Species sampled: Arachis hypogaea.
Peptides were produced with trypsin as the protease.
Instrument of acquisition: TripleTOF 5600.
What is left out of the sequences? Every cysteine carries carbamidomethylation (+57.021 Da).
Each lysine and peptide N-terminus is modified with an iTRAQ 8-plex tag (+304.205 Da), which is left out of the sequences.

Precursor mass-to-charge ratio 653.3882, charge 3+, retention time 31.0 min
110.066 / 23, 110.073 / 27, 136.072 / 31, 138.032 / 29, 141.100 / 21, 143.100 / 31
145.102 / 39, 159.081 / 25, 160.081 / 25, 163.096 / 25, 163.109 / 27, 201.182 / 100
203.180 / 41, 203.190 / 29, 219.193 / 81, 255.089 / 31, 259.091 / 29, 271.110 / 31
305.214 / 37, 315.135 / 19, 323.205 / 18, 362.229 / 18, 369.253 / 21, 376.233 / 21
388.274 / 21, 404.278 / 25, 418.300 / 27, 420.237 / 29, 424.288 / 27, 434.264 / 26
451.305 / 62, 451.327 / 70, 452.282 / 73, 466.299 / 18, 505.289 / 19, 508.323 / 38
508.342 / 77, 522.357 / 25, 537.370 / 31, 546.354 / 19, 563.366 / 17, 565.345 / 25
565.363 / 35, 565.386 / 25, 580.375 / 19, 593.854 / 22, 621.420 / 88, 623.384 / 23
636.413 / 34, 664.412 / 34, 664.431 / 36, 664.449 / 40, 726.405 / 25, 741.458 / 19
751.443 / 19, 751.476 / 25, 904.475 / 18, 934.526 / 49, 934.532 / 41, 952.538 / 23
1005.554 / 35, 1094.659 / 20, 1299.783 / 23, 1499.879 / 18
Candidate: FLVSNSAAGSVIGK
Match probability: 0.99
Other candidates: nothing close
Theoretical neutral mass: 1957.1458 Da
Precursor error: -1.5 ppm
Explained intensity: 29%
Neutral mass: 1957.143 Da
Stretches of unproven order: N5-S6, A7-V11
Identified fragments:
621.42	y(3)
508.34	y(2)
452.28	b(1)
451.33	y(1)
934.53	b(6)-H2O
305.21	intact tag
664.43	b(3)
565.36	b(2)
1005.55	b(7)-H2O
537.37	a(2)
424.29	a(1)
751.48	b(4)
952.54	b(6)